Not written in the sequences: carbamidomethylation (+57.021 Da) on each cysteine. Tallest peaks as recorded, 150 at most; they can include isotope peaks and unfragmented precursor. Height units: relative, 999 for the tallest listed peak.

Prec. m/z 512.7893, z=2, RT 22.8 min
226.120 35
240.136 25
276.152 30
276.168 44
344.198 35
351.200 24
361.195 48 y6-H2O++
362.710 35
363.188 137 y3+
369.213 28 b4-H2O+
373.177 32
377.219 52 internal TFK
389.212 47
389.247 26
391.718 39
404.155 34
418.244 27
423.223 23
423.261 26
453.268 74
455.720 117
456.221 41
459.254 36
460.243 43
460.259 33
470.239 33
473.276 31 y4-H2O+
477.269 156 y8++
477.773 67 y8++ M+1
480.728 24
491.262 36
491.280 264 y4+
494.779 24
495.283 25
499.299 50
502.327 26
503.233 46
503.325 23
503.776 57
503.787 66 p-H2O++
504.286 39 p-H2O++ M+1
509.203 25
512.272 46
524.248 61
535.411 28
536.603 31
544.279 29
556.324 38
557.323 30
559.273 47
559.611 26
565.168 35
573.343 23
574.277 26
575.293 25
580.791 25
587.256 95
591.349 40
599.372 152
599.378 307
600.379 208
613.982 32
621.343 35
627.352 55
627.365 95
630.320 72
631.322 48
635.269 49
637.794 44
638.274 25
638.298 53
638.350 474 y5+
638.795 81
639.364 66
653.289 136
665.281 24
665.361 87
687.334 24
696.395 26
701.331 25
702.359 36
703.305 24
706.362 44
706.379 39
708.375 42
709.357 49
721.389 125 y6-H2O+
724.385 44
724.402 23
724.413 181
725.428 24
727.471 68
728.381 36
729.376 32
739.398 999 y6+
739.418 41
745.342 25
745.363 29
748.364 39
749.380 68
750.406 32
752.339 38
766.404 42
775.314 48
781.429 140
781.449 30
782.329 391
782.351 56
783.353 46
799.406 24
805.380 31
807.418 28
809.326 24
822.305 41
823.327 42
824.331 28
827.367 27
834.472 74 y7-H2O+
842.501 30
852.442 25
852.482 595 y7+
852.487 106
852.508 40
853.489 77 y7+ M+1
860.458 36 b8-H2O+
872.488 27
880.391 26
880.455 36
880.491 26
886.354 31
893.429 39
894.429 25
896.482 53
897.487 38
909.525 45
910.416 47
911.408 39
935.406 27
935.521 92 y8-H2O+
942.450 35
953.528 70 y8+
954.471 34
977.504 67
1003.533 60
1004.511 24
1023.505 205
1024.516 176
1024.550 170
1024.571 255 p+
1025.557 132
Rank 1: ATLTFKTDK - very high
Modifications: none
Calculated mass: 1023.5601 Da
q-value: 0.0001
Source protein: Superoxide dismutase family protein (D1631_03185, A0A3M7TDQ3)
Protein positions: 115-123
Residues whose order the peaks leave open: T7-K9
Further peaks fit a co-eluting peptide: LKECCDKPLLEK [z=3] - 502.327 y4+; 599.378 y5+; 727.471 y6+; 842.501 y7+

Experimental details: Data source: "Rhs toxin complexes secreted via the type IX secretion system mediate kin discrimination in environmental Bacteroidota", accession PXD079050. Source organism: Chryseobacterium nematophagum. Sample conditions: material: culture supernatant (secreted proteins); time: overnight culture; extract: TCA precipitation. The proteins were cleaved with trypsin. Instrument | timsTOF HT.